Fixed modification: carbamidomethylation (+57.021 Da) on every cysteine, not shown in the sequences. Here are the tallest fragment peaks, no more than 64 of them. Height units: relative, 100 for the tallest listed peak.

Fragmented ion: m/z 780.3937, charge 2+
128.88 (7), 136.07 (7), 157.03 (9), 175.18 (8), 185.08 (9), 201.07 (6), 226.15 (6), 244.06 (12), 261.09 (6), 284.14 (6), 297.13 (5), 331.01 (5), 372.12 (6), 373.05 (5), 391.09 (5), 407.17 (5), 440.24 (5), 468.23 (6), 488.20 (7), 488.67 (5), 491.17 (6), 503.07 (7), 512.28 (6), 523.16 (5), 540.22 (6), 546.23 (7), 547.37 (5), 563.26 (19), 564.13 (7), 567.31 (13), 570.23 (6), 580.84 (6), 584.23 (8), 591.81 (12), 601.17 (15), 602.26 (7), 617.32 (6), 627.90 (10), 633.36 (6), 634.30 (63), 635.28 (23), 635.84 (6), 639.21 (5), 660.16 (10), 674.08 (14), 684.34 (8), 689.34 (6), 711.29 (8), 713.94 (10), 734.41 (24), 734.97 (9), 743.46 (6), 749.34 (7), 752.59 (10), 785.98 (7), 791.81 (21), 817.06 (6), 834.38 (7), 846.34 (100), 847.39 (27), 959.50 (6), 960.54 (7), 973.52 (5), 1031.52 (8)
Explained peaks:
157.03	y1-H2O or a2
175.18	y1
185.08	b2
244.06	a3
546.23	y5-NH3
563.26	y5
564.13	y5 M+1
584.23	b6-NH3
601.17	b6
602.26	b6 M+1
617.32	y6-NH3
634.30	y6
635.28	y6 M+1
749.34	y7
846.34	y8
847.39	y8 M+1
959.50	y9
What it could be: {"IASNTNIPDAPSGFR": 0.99}
Modified residues: none; Molecular formula: C67H106N20O23; Mass error: -0.7 ppm; From protein: Glycosyl transferase, family 2 (Tery_3609, Q10YJ2); Position in protein: 145-159; Organism: Trichodesmium erythraeum

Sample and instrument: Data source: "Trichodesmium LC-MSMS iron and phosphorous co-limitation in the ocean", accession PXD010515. Material from Trichodesmium erythraeum IMS101 was analysed. Recorded for this sample: strain: IMS101. The protein sample was treated with trypsin for digestion. Source instrument: Orbitrap Fusion. Low-resolution MS/MS; allow 0.5 m/z on fragment masses.